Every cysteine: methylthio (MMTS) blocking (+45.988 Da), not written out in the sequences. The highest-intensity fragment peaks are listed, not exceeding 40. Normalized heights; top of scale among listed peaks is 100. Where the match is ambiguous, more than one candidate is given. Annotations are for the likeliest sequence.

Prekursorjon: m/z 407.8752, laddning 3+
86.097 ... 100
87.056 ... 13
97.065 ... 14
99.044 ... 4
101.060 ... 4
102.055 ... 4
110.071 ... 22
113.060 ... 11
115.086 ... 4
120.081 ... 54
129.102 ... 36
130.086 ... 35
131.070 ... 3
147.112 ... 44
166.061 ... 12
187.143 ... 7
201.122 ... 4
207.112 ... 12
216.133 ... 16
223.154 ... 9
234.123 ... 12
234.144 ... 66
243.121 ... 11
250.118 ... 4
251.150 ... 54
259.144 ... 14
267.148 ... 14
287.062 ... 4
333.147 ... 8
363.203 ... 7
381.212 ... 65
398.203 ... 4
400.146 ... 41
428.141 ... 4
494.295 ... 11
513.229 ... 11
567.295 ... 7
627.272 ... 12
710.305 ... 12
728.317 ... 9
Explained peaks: 147.11: y1 | 234.14: y2 | 381.21: y3 | 494.30: y4 | 251.15: b2 | 400.15: b3 | 513.23: b4 | 627.27: b5 | 728.32: b6 | 129.10: y1-H2O | 130.09: y1-NH3 | 216.13: y2-H2O | 363.20: y3-H2O | 710.31: b6-H2O | 223.15: a2 | 287.06: int. HC | 86.10: immonium L/I | 87.06: immonium N | 110.07: immonium H | 120.08: immonium F
Match: LHCLNTLFSK
ID confidence: 99%
Modified residues: only the fixed ones; Molecular formula: C54H88N14O14S2; Theoretical neutral mass: 1220.6046 Da; Matched intensity: 80%; Bonds covered: 8 of 9; Protein's organism: Saccharomyces cerevisiae

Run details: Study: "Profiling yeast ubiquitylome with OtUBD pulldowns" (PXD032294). The analysed material came from Saccharomyces cerevisiae. Sample details: material: whole cell lysate, affinity pulldown eluate; medium: YPD; time: mid-exponential phase. The digestion used trypsin. Which instrument? Q Exactive.